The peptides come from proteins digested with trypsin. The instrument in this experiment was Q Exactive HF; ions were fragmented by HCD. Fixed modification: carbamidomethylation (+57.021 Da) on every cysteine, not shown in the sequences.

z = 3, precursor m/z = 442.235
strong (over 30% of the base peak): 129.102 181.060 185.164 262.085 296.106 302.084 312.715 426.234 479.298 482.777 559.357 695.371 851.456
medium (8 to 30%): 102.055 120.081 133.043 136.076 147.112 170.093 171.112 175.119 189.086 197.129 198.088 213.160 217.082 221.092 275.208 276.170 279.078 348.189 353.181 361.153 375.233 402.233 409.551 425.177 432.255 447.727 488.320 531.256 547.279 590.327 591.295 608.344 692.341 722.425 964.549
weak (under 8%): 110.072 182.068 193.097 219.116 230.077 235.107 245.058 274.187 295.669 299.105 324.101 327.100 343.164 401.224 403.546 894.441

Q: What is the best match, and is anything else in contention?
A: NM[+15.9949]VLGVSEGFKK
Certainty: high, 99%

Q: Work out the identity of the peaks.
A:
* 147.112 = y1
* 275.208 = y2
* 479.298 = y4
* 608.344 = y5
* 695.371 = y6
* 348.189 = y6^2
* 851.456 = y8
* 426.234 = y8^2
* 964.549 = y9
* 482.777 = y9^2
* 262.085 = b2
* 361.153 = b3
* 531.256 = b5
* 129.102 = y1-H2O
* 590.327 = y5-H2O
* 295.669 = y5-H2O^2
* 198.088 = b2-CH4SO
* 245.058 = b2-NH3
* 102.055 = imm(E)
* 120.081 = imm(F)

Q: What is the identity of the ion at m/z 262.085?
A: What appears at m/z 262.085 is b2, namely the first 2 residues (NM), charge 1+.

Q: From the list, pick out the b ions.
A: b2, b3 and b5.

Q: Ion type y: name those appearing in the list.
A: y1, y2, y4, y5, y6, y8 and y9.